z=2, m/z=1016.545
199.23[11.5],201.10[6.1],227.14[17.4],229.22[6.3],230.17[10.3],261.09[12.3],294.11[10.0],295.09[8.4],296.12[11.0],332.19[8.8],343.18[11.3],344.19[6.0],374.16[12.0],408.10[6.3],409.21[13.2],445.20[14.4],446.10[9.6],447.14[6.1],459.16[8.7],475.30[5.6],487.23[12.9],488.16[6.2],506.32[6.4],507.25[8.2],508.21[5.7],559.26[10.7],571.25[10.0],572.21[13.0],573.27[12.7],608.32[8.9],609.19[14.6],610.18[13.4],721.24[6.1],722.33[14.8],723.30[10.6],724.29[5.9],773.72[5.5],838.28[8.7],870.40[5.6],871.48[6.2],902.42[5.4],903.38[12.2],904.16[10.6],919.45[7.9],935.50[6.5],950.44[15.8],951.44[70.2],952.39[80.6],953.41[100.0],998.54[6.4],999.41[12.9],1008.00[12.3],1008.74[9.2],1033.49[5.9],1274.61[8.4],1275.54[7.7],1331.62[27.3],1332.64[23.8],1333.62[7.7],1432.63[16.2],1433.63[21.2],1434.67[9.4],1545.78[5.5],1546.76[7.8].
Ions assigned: 332.19 is y3 +GKK; 445.20 is y4 +L; 559.26 is y5 +N; 609.19 is y12²⁺; 1274.61 is y13 +G; 1331.62 is y14 +G; 1432.63 is y15 +T; 1545.78 is y16 +L; 227.14 is b2 +LI; 487.23 is b4 +ME; 951.44 is y19-H2O²⁺; 199.23 is a2; 459.16 is a4; 903.38 is y9 or y18²⁺; 1332.64 is y14+i
Suggested sequence: LIMELTGGGQESSGLNLGKK
Confidence: 0.99
Modified residues: none
Formula: C86H150N24O30S
Cleavages seen: 9 of 19
Source protein: Myozenin-1 (MYOZ1, Q9NP98)
Location: 18-37
Organism: Homo sapiens
Neutral mass: 2031.075 Da
Order not fixed by the main ion series: M3-E4, G9-L15, G18-K20

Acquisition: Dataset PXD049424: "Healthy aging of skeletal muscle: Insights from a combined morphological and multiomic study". Species: Homo sapiens. Label-free proteomic profiling of healthy human skeletal muscle biopsies from two groups, to describe molecular differences in muscle under physiological conditions. The proteomes of the two groups were compared as part of a combined morphological, transcriptomic and proteomic study. Conditions of this sample: material: skeletal muscle biopsy; clinical group: healthy (no neuromuscular disorder); extract: whole tissue protein lysate, tryptic digest. The protease here was trypsin. Which instrument and fragmentation? Orbitrap Fusion Lumos and HCD. Low-resolution MS/MS; allow 0.5 m/z on fragment masses.